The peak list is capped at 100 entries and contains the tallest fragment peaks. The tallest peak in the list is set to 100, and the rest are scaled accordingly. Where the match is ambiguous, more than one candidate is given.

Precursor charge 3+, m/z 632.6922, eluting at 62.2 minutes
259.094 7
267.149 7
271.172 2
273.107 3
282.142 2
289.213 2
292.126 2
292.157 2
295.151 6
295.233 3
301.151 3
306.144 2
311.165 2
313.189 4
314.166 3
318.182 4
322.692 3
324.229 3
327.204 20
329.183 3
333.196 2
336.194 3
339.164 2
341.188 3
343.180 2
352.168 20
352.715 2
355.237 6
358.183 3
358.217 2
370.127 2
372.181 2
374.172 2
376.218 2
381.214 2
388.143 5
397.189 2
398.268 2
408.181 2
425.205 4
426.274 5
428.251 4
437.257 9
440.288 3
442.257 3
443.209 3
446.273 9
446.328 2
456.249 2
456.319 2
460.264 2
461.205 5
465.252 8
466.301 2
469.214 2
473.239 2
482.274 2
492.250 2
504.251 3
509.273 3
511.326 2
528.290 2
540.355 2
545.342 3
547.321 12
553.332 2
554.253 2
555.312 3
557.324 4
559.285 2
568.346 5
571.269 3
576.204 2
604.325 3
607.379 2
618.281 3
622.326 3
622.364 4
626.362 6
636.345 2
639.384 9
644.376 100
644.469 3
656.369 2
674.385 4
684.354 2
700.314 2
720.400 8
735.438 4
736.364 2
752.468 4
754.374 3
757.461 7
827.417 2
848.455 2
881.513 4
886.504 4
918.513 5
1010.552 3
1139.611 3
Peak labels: y(4) at 446.273; y(5) +T at 547.321; y(6) +P at 644.376; y(6)++ at 322.692; y(7) +L at 757.461; y(8) +E at 886.504; b(3) +NVL at 327.204; b(4) +L at 440.288; b(5) +Q at 568.346; b(6) +A at 639.384; b(7) +L at 752.468; b(8) +E at 881.513; b(9) +E at 1010.552; b(10) +E at 1139.611; y(6)-H2O at 626.362; b(6)-NH3 at 622.364; b(7)-NH3 at 735.438; a(5) at 540.355; EE internal at 259.094; LQA internal at 313.189; LLQ internal at 355.237; LEE internal at 372.181; LLQA internal at 426.274
Peptide candidates:
1) NVLLQALEEELPTGTIR - almost certain
Chemical formula: C83H142N22O28; Calculated mass: 1895.0364 Da; Mass error: +9.7 ppm; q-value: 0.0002; Protein's organism: Hordeum vulgare; Measured neutral mass: 1895.055 Da

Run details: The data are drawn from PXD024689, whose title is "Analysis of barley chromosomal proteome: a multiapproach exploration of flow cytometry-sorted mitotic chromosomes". The sample was prepared from Hordeum vulgare. The study characterises the proteome of barley mitotic metaphase chromosomes purified by flow cytometric sorting, testing several nuclease-assisted protein extraction and peptide fractionation protocols. Enrichment of chromosomal proteins was assessed against the original root-tip homogenate and the chromosome-depleted fraction. The sample: strain: Morex. The digestion used trypsin. The measurements were made on maXis.